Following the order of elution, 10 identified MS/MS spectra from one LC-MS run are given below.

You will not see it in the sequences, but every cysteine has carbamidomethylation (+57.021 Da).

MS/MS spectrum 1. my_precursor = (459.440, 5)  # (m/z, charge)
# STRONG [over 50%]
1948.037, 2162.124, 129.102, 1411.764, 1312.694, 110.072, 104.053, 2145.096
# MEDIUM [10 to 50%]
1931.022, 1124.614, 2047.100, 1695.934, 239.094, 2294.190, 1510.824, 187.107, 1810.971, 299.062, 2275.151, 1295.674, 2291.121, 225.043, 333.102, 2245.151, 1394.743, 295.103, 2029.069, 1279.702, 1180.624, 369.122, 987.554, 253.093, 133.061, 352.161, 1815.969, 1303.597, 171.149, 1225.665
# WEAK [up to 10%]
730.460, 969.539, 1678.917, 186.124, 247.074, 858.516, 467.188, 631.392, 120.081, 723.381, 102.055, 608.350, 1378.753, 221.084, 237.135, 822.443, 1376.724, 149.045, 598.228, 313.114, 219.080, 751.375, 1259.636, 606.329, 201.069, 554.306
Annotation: y1 +N 133.061, y5 631.392, y6 +V 730.460, y7 +Q 858.516, y8 +E 987.554, y9 +H 1124.614, y10 +T 1225.665, y11 +S 1312.694, y12 +V 1411.764, y13 +V 1510.824, y15 +GK 1695.934, y16 +D 1810.971, y17 +H 1948.037, y18 +V 2047.100, y19 +D 2162.124, b2 +MD 247.074, b5 +VHD 598.228, y8-H2O 969.539, y11-NH3 1295.674, y12-NH3 1394.743, y15-NH3 1678.917, y17-NH3 1931.022, y18-H2O 2029.069, y19-NH3 2145.096, a2 219.080, int GK 186.124, int VS 187.107, int VH 237.135, int HD 253.093, int DVH 352.161, int DVHD 467.188, immonium E 102.055, immonium M 104.053, immonium H 110.072
Plausible peptides:
1. MDVHDGKVVSTHEQVLRTKN (confident)
Mods: none
Bond coverage: 15 of 19
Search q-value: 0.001
Observed mass: 2292.164 Da

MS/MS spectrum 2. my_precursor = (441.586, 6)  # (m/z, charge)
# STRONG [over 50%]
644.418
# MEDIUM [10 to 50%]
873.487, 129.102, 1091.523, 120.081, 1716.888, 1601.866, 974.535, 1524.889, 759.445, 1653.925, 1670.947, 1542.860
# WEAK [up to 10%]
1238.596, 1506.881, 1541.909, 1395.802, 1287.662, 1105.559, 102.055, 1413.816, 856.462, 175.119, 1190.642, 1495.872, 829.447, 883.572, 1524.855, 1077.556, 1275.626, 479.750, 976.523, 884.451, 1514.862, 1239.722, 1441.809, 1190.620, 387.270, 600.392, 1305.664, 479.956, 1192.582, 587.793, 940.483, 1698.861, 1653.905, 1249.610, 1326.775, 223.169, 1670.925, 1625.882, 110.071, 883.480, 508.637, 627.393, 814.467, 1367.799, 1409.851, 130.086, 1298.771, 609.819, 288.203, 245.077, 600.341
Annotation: y1 +R 175.119, y2 +L 288.203, y3 +V 387.270, y5 +TR 644.418, y6 +D 759.445, y7 +N 873.487, y8 +T 974.535, y10 +SE 1190.620, y14 1601.866, y15 +D 1716.888, b14 1541.909, b15 +E 1670.947, y5-NH3 627.393, y7-NH3 856.462, b11-NH3 1239.722, b14-NH3 1524.889, b15-NH3 1653.925, immonium E 102.055
Plausible peptides:
1. KTTTRKIVDGRVVSETNDTRVLR (confident)
Mods: none
Bond coverage: 11 of 22
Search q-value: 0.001
Protein: Keratin, type I cytoskeletal 18 (Krt18, P05784)
Residues: 400-422
Organism: Mus musculus
Observed mass: 2643.472 Da

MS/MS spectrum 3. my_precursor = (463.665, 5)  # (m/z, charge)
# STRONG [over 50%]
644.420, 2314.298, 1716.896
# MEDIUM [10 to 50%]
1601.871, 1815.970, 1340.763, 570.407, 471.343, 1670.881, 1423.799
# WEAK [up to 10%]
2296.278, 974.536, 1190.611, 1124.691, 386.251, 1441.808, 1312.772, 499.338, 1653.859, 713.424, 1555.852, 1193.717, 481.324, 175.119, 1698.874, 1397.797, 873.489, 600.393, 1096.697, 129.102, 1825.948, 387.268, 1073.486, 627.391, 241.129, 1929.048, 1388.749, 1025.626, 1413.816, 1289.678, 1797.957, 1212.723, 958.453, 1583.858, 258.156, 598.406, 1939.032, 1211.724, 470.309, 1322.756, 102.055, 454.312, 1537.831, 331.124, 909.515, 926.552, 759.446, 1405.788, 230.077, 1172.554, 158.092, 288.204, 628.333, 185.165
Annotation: y1 +R 175.119, y2 +L 288.204, y3 +V 387.268, y5 +TR 644.420, y6 +D 759.446, y7 +N 873.489, y8 +T 974.536, y10 +SE 1190.611, y11 +V 1289.678, y12 +V 1388.749, y14 +GR 1601.871, y15 +D 1716.896, y16 +V 1815.970, y17 +I 1929.048, b2 +TR 258.156, b3 +K 386.251, b4 +I 499.338, b5 +V 598.406, b6 +D 713.424, b8 +GR 926.552, b9 +V 1025.626, b10 +V 1124.691, b11 +S 1211.724, b12 +E 1340.763, b13 +T 1441.808, b14 +N 1555.852, b15 +D 1670.881, y1-NH3 158.092, y5-NH3 627.391, y14-H2O 1583.858, y15-H2O 1698.874, y16-H2O 1797.957, b2-NH3 241.129, b4-H2O 481.324, b11-H2O 1193.717, b12-H2O 1322.756, b13-H2O 1423.799, b14-H2O 1537.831, b15-NH3 1653.859, a4 471.343, a5 570.407, a10 1096.697, a12 1312.772, a13 1413.816, precursor 2314.298, int ND 230.077, int TND 331.124, int TRVL 470.309, immonium E 102.055, b11 13C 1212.723
Plausible peptides:
1. TRKIVDGRVVSETNDTRVLR (confident)
Mods: none
Bond coverage: 16 of 19
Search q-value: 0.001
Protein: Keratin, type I cytoskeletal 18 (Krt18, P05784)
Residues: 403-422
Organism: Mus musculus
Observed mass: 2313.289 Da

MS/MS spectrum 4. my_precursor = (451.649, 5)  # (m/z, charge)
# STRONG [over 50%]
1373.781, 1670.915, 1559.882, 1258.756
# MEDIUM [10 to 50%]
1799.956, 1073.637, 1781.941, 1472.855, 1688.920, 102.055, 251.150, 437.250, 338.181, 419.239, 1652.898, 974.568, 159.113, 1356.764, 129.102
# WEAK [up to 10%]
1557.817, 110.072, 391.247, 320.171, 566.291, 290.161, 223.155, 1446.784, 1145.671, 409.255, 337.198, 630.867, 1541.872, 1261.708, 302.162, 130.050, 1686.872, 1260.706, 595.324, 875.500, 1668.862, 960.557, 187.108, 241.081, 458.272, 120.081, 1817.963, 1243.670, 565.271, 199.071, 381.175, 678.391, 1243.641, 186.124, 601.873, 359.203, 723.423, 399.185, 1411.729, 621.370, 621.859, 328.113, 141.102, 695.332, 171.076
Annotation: y7 875.500, y8 +V 974.568, y9 +V 1073.637, y11 +GK 1258.756, y12 +D 1373.781, y13 +V 1472.855, y14 +S 1559.882, y15 +E 1688.920, y16 +E 1817.963, b2 +HI 251.150, b3 +S 338.181, b4 +V 437.250, b5 +E 566.291, b6 +E 695.332, y11-NH3^2 621.370, y12-NH3 1356.764, y12-H2O^2 678.391, y14-H2O 1541.872, y15-H2O 1670.915, y16-H2O 1799.956, b3-H2O 320.171, b4-H2O 419.239, a2 223.155, a4 409.255, int SV-CO 159.113, int GK 186.124, int SV 187.108, immonium E 102.055, immonium H 110.072
Plausible peptides:
1. HISVEESVDGKVVSSRKREI (confident)
Mods: none
Bond coverage: 11 of 19
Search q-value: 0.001
Protein: Keratin, type I cytoskeletal 15 (Krt15, Q61414)
Residues: 433-452
Organism: Mus musculus
Observed mass: 2253.209 Da

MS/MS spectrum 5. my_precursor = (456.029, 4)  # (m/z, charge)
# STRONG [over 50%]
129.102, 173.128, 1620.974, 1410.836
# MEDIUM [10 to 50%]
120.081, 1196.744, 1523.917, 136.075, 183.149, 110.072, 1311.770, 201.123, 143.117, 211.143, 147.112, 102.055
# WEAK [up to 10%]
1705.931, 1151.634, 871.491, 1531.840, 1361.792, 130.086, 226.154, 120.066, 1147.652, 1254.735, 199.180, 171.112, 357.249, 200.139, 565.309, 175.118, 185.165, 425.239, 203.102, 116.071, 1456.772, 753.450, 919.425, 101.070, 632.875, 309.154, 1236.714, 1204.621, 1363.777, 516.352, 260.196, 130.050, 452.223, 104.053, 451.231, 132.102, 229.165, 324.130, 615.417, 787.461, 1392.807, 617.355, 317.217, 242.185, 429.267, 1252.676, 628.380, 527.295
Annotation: y1 +K 147.112, y2 +I 260.196, y10 1196.744, y11 +D 1311.770, y12 +V 1410.836, y13 +L 1523.917, y14 +P 1620.974, b2 +SL 201.123, y1-H2O 129.102, y1-NH3 130.086, y2-H2O 242.185, a2 173.128, int LP-CO 183.149, int LP 211.143, int PLVD 425.239, immonium H 110.072
Plausible peptides:
1. SLPLVDTHSKRTLLIK (probable)
Mods: none
Bond coverage: 7 of 15
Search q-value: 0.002
Protein: Vimentin (Vim, P20152)
Residues: 430-445
Organism: Mus musculus
Observed mass: 1820.087 Da

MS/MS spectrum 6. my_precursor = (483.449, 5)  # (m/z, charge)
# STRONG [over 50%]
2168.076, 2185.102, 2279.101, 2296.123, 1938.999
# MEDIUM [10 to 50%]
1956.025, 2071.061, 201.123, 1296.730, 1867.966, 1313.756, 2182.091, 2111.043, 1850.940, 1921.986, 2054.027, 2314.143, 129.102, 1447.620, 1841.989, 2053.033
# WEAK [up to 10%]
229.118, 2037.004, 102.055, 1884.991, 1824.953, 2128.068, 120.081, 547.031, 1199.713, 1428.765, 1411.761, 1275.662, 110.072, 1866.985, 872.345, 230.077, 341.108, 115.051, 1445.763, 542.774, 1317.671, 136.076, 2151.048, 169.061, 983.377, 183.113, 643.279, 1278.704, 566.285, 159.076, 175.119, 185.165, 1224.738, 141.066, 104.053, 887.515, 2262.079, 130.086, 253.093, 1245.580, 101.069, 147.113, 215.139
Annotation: y10 1313.756, y15 1884.991, y16 +A 1956.025, y17 +D 2071.061, y18 +G 2128.068, y19 +G 2185.102, y20 +E 2314.143, b2 +VE 229.118, y1-H2O 115.051, y10-NH3 1296.730, y11-NH3 1411.761, y15-H2O 1866.985, y15-NH3 1867.966, y16-NH3 1938.999, y17-H2O 2053.033, y17-NH3 2054.027, y18-NH3 2111.043, y19-NH3 2168.076, y20-H2O 2296.123, a2 201.123, int GGD 230.077, immonium E 102.055, immonium M 104.053
Plausible peptides:
1. VEGGDAGNREDQINRLIRRMN (probable)
Mods: none
Bond coverage: 7 of 20
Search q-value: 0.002
Protein: Large ribosomal subunit protein uL30 (Rpl7, P14148)
Residues: 250-270
Organism: Mus musculus
Observed mass: 2412.209 Da

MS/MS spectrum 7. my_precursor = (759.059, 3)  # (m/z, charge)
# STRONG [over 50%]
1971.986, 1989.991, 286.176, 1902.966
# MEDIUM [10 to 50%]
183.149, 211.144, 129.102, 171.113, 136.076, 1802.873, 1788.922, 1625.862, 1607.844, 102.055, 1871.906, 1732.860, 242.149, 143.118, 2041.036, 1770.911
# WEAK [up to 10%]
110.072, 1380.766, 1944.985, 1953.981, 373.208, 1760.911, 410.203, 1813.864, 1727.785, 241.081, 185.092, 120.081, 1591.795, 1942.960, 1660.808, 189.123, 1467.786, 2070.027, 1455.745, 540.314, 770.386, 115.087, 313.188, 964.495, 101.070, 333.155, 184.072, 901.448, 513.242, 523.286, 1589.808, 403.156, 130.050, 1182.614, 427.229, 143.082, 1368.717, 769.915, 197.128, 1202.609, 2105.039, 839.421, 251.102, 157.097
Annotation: y2 +IG 189.123, y3 +P 286.176, y4 +S 373.208, b2 +VA 171.113, b3 +A 242.149, b4 +A 313.188, b5 +N 427.229, b6 +I 540.314, b11 1182.614, b13 +VV 1380.766, b14 +S 1467.786, b15^2 +A 769.915, b16 +S 1625.862, b17 +Y 1788.922, b18 +N 1902.966, b19 +S 1989.991, y18-H2O 1944.985, b5-NH3 410.203, b6-NH3 523.286, b16-H2O 1607.844, b17-H2O 1770.911, b19-H2O 1971.986, b20-NH3 2070.027, a2 143.118, int AA-CO 115.087, int AA 143.082, int SP-CO 157.097, int PI-CO 183.149, int SP 185.092, int PI 211.144, int SY 251.102, immonium Q 101.070, immonium Y 136.076
Plausible peptides:
1. VAAANIDDKRQVVSASYNSPIG (confident)
Mods: none
Bond coverage: 14 of 21
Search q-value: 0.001
Protein: PDZ and LIM domain protein 3 (Pdlim3, O70209)
Residues: 127-148
Organism: Mus musculus
Observed mass: 2274.155 Da

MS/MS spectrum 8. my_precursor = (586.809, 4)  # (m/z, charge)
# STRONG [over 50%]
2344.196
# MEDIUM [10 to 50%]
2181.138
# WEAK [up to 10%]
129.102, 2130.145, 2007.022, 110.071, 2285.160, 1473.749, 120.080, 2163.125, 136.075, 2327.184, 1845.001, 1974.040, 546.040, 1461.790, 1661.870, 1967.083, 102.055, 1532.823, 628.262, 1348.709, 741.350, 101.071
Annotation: y15 1845.001, y16 +E 1974.040, y17 +R 2130.145, b5 628.262, b6 +L 741.350, b17 2007.022, b18 +R 2163.125, y12-NH3 1473.749, b11-NH3 1348.709, b12-NH3 1461.790, b13-NH3 1532.823, b14-NH3 1661.870, precursor 2344.196, immonium Q 101.071, immonium E 102.055, immonium Y 136.075
Plausible peptides:
1. [+42.0106]-GDREQLLQRARLAEQAERY (probable)
Mods: acetylation on the N-terminus
Bond coverage: 7 of 18
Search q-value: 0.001
Protein: 14-3-3 protein eta (Ywhah, P68510)
Residues: 2-20
Organism: Mus musculus
Observed mass: 2343.207 Da

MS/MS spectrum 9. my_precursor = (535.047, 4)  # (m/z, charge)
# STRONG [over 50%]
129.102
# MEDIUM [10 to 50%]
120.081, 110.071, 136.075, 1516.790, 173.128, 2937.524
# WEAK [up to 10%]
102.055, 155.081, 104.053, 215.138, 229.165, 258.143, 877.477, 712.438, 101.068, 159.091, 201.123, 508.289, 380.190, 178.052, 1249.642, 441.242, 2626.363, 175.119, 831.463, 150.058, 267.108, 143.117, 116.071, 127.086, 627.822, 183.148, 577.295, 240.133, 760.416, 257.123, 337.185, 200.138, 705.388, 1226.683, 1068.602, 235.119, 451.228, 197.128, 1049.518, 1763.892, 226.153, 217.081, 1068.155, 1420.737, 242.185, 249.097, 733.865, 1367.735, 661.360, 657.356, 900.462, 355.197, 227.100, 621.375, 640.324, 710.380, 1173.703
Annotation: y1 +M 150.058, y5 577.295, y6 +K 705.388, y8 +TA 877.477, y10 +GD 1049.518, y12 +SI 1249.642, y14^2 +GL 710.380, y15 +P 1516.790, b2 +IK 242.185, b5 +IEH 621.375, immonium E 102.055, immonium M 104.053, immonium H 110.071
Plausible peptides:
1. IKIEHPGLSIGDTAKKLGEM (probable)
Mods: none
Bond coverage: 9 of 19
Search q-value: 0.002
Protein: High mobility group protein B2 (Hmgb2, P30681)
Residues: 113-132
Organism: Mus musculus
Observed mass: 2136.159 Da

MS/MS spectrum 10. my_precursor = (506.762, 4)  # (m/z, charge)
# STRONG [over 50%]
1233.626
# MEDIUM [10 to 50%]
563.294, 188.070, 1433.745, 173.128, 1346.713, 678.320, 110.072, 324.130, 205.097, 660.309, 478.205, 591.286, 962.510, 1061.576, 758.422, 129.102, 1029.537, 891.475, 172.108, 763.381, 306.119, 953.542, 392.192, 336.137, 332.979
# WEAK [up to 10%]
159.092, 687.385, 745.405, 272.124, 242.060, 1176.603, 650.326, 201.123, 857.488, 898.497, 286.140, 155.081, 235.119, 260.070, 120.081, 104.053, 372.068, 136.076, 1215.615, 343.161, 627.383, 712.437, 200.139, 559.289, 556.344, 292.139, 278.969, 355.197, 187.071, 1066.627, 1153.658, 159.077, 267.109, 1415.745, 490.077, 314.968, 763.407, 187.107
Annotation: y1 +W 205.097, y2 +M 336.137, y6 763.381, y7 +K 891.475, y8 +A 962.510, y9 +V 1061.576, y10 +D 1176.603, y11 +G 1233.626, y12 +I 1346.713, y13 +S 1433.745, b2 +GE 187.071, b3 +H 324.130, b5 +PG 478.205, b6 +L 591.286, b7 +S 678.320, y11-H2O 1215.615, y13-H2O 1415.745, b3-H2O 306.119, b7-H2O 660.309, a2 159.077, a6 563.294, a7 650.326, int PG 155.081, int LS-CO 173.128, int AK 200.139, int LS 201.123, int HP 235.119, int EH 267.109, int GDV 272.124, int IGD 286.140, int HPG 292.139, int GDVA 343.161, int PGLS 355.197, immonium M 104.053, immonium H 110.072, immonium W 159.092
Plausible peptides:
1. GEHPGLSIGDVAKKLGEMW (confident)
Mods: none
Bond coverage: 13 of 18
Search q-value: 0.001
Protein: High mobility group protein B1 (Hmgb1, P63158)
Residues: 115-133
Organism: Mus musculus
Observed mass: 2023.019 Da

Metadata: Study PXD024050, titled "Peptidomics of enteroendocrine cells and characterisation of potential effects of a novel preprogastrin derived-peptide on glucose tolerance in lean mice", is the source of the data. The sample was obtained from Mus musculus. There was no protease digestion in this experiment. MS used: Q Exactive.